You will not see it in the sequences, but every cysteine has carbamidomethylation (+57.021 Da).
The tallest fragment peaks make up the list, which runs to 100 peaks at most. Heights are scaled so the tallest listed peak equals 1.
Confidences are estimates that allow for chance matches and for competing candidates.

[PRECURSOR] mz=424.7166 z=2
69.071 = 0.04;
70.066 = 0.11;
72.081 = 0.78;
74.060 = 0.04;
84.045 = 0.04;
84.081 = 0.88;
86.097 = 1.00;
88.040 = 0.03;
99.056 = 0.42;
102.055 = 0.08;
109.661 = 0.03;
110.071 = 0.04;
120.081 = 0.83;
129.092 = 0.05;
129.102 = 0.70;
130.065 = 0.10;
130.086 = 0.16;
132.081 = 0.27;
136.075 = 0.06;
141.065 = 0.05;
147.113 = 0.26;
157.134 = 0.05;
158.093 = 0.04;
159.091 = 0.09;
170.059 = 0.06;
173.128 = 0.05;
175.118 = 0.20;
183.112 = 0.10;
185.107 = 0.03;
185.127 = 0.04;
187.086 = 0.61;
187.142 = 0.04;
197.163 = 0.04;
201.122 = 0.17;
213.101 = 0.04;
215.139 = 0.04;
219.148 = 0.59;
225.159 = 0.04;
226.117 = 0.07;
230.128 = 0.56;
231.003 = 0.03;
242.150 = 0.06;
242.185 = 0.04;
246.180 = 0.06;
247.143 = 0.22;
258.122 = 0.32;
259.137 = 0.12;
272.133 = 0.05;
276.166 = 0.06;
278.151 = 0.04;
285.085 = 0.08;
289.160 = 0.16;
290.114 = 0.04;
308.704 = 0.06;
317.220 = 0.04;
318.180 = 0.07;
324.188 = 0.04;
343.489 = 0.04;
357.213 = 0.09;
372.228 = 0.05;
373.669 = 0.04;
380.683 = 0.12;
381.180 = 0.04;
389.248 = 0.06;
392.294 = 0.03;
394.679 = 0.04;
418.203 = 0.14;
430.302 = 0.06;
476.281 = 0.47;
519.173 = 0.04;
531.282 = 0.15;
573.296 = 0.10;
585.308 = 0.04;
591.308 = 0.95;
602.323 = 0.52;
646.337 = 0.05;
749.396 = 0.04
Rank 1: AWDSITR
Conf.: 99%
Alternative assignments: none close
Modified residues: none
Chemical formula: C37H57N11O12
Share of listed intensity explained: 31%
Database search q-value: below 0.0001
Organism: Bacillus atrophaeus
Measured neutral mass: 847.419 Da
Residues the ladder does not order: A1-W2
Ions assigned:
74.060 → imm. T
86.097 → imm. L/I
88.040 → imm. D
158.093 → y1-NH3
159.091 → imm. W
175.118 → y1
230.128 → a2
258.122 → b2
259.137 → y2-NH3
276.166 → y2
380.683 → y6-NH3++
389.248 → y3
476.281 → y4
573.296 → y5-H2O
591.308 → y5
Likely co-fragmented peptide: VFALENR [z=2] - b2 247.143, y2 289.160, b3 318.180, y3 418.203, y5 602.323, y6 749.396

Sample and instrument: The sample derives from Bacillus atrophaeus ATCC 9372. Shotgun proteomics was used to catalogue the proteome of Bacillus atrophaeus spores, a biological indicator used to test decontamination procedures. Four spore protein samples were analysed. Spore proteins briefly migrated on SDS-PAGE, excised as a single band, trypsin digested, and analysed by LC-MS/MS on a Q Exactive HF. Sample details: strain: ATCC 9372; material: spores; extract: SDS-PAGE single band, trypsin digest. For digestion, trypsin was used. Analysis was carried out on Q Exactive HF.